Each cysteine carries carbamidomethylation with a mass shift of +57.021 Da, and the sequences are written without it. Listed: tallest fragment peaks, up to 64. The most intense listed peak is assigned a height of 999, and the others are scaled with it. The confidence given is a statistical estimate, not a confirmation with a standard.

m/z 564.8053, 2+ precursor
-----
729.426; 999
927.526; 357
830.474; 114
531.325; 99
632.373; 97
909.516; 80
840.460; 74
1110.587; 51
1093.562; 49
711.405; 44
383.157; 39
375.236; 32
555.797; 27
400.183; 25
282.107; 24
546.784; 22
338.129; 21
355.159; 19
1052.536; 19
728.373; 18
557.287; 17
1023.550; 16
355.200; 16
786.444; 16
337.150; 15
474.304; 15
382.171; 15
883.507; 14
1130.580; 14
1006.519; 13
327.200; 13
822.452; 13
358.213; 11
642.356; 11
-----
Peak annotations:
| m/z | ion |
|---|---|
| 375.236 | y(3) |
| 474.304 | y(4) |
| 531.325 | y(5) |
| 632.373 | y(6) |
| 729.426 | y(7) |
| 830.474 | y(8) |
| 927.526 | y(9) |
| 400.183 | b(4) |
| 909.516 | y(9)-H2O |
| 1023.550 | y(10)-H2O |
| 282.107 | b(3)-NH3 |
| 382.171 | b(4)-H2O |
| 383.157 | b(4)-NH3 |
| 555.797 | precursor-H2O 2+ |
| 355.200 | int. PTGV |
Peptide call: SNPTPTGVVTR (prob. 99%)
Modified residues: none
Formula: C47H81N15O17
Calculated monoisotopic mass: 1127.5935 Da
Precursor mass error: +2.3 ppm
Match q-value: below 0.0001
Source protein: Glutamate--tRNA ligase (gltX, Q9A721)
Residues: 2-12
Organism: Caulobacter vibrioides
Precursor neutral mass: 1127.596 Da
Residues whose order the peaks leave open: S1-N2, V9-R11

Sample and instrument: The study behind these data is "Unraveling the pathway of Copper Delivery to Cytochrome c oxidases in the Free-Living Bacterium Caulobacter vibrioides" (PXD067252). The biological source of the sample is Caulobacter vibrioides NA1000. Sample details: strain: NA1000; material: whole cells. The proteins were cleaved with trypsin. MS/MS acquired on timsTOF Pro.